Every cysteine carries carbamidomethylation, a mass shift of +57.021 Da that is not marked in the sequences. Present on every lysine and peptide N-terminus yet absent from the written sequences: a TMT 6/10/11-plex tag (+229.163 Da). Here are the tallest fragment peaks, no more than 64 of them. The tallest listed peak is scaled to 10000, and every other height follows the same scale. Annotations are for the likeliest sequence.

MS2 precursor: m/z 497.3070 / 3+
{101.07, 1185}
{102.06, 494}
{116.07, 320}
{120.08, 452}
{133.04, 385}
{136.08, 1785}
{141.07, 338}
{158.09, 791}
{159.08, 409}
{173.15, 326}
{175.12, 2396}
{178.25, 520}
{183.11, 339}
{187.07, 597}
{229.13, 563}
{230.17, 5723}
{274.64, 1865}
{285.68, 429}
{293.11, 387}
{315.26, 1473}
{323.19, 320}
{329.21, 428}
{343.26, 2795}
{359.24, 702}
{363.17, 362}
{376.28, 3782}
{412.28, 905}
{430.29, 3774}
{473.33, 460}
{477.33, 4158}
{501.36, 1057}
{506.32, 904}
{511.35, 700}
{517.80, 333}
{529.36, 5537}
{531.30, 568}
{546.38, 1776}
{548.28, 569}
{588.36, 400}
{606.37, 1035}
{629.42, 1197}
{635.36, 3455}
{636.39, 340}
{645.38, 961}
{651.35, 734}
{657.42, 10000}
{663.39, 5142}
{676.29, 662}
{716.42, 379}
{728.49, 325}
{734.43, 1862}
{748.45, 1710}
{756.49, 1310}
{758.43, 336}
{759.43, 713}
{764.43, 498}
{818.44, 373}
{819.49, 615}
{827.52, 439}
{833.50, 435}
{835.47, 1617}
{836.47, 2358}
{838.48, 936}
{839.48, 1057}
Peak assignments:
m/z 376.28: y1
m/z 477.33: y2
m/z 606.37: y3
m/z 663.39: y4
m/z 734.43: y5
m/z 833.50: y6
m/z 343.26: b1
m/z 430.29: b2
m/z 529.36: b3
m/z 657.42: b4
m/z 756.49: b5
m/z 827.52: b6
m/z 588.36: y3-H2O
m/z 645.38: y4-H2O
m/z 323.19: y4-H2O++
m/z 716.42: y5-H2O
m/z 412.28: b2-H2O
m/z 511.35: b3-H2O
m/z 315.26: a1
m/z 501.36: a3
m/z 629.42: a4
m/z 728.49: a5
m/z 159.08: int(GE-CO)
m/z 187.07: int(GE)
m/z 101.07: Q immonium
m/z 102.06: E immonium
m/z 230.17: whole tag
Top hit: ISVQVAGETK [0.99]
Mods: only the fixed ones; Chemical formula: C60[13C]8H118N14[15N]2O20; Bond coverage: 9 of 9; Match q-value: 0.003; Protein match: Large ribosomal subunit protein bL25 (rplY, B8FW28); Residues: 58-67; Protein's organism: Desulfitobacterium hafniense; Measured neutral mass: 1488.899 Da; Residues whose order the peaks leave open: none

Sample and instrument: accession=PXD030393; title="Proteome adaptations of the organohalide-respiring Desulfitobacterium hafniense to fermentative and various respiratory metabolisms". The biological material was derived from Desulfitobacterium hafniense DCB-2. Proteolytic enzyme: trypsin. Mass spectrometer: Orbitrap Fusion Lumos. Fragmentation method: HCD.